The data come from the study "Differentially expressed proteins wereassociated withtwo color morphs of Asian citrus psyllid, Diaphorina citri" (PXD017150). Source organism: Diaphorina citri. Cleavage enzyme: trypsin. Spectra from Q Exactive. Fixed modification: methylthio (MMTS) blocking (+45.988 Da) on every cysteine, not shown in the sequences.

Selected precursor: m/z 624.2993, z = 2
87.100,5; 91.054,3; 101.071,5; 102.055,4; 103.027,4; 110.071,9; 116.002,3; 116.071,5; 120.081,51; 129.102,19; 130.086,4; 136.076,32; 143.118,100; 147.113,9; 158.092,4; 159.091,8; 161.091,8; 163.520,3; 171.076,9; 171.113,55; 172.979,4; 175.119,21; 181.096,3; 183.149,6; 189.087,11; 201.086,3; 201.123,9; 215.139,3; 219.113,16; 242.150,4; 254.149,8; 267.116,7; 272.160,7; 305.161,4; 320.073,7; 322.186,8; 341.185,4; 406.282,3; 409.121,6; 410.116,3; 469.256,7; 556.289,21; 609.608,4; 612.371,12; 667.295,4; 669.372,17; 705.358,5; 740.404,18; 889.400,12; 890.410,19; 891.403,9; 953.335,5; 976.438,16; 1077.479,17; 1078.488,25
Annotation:
175.119	y1+
322.186	y2+
469.256	y3+
556.289	y4+
669.372	y5+
740.404	y6+
889.400	y7+
976.438	y8+
1077.479	y9+
171.113	b2+
272.160	b3+
158.092	y1-NH3+
305.161	y2-NH3+
254.149	b3-H2O+
341.185	b4-H2O+
143.118	a2+
161.091	TS-CO internal
171.076	TS-H2O internal
189.087	TS internal
201.123	VT internal
409.121	TSCA internal
120.081	imm F
Likeliest peptide: AVTSCALSFFR (near certain)
Mods: only the fixed ones
Chemical formula: C55H86N14O15S2
Error: +0.2 ppm
Share of listed intensity explained: 62%
Order not fixed by the main ion series: A1-V2